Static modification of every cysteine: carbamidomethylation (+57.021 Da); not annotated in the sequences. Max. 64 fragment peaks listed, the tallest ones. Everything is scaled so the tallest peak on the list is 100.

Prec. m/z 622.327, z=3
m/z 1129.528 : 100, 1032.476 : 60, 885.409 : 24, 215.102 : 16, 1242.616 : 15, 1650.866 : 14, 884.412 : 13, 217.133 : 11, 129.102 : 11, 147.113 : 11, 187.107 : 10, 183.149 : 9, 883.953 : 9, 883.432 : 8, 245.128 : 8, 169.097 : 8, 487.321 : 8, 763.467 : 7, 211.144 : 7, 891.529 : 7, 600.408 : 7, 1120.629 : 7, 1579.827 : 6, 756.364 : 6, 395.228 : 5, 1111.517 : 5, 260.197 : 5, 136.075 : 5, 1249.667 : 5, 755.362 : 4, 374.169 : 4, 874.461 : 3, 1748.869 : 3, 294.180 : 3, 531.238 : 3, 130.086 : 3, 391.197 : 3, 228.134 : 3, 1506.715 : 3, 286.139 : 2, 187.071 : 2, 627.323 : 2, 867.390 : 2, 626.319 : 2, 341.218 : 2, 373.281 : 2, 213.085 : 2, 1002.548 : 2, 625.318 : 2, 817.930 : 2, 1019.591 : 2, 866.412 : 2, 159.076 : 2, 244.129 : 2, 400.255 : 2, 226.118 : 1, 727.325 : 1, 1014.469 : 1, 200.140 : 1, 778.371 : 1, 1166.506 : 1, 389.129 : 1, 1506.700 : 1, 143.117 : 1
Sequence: VDASDKETQQYINLIK, 0.99
Modifications: none; Monoisotopic mass: 1863.9578 Da; Order not fixed by the main ion series: V1-D2, S4-K6
Explained peaks: y1-H2O at 129.102, y1-NH3 at 130.086, imm. Y at 136.075, y1 at 147.113, a2 at 187.107, b2 at 215.102, y2 at 260.197, b3 at 286.139, internal-INL at 341.218, y3 at 373.281, internal-DASD at 389.129, internal-YIN at 391.197, y4 at 487.321, y5 at 600.408, b7-H2O at 727.325, y6 at 763.467, y7 at 891.529, y8 at 1019.591, y9 at 1120.629, y10 at 1249.667, y13 at 1579.827, y14 at 1650.866, y15-NH3 at 1748.869

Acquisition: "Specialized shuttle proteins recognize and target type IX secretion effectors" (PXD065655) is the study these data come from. Species: Flavobacterium johnsoniae. Digest: trypsin. The instrument used was Q Exactive Plus. Note that fragments of known charge are reported as if singly charged.